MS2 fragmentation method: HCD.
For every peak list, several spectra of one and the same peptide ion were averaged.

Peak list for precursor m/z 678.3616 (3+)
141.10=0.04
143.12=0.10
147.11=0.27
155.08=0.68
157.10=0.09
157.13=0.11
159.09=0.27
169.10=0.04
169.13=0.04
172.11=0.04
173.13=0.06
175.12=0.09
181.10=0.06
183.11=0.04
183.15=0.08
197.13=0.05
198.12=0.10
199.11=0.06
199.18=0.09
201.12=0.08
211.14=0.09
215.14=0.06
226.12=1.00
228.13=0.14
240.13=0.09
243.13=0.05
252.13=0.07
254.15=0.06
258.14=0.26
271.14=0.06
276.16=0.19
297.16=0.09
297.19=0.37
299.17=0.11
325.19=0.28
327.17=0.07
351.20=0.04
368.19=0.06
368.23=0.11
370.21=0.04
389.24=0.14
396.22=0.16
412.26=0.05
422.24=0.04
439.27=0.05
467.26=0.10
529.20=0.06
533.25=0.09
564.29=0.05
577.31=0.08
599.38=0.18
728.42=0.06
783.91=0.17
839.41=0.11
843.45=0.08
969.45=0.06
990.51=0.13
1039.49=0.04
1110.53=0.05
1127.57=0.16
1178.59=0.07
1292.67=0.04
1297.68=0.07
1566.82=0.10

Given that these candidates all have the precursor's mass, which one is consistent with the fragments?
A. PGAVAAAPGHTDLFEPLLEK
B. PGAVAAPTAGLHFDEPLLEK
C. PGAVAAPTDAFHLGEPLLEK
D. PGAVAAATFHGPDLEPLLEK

Answer: B
Matched b and y ion counts: 12 for A, 17 for B, 12 for C and 12 for D.

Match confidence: 99%
Assignments: int AP-CO (141.10) | y1+ (147.11) | b2+ (155.08) | int AP (169.10) | int PT-H2O (181.10) | int PL-CO (183.15) | a3+ (198.12) | int PT (199.11) | int PL (211.14) | int LE-CO (215.14) | b3+ (226.12) | int GAV (228.13) | int AAP (240.13) | int LE (243.13) | y2-H2O+ (258.14) | y2+ (276.16) | a4+ (297.19) | int GAVA (299.17) | b4+ (325.19) | int PTAG (327.17) | a5+ (368.23) | y3+ (389.24) | b5+ (396.22) | a6+ (439.27) | b6+ (467.26) | int HFDE (529.20) | y9++ (564.29) | int PTAGLH (577.31) | y5+ (599.38) | y6+ (728.42) | y14++ (783.91) | y7+ (843.45) | y8+ (990.51) | y9+ (1127.57) | y11+ (1297.68) | y14+ (1566.82)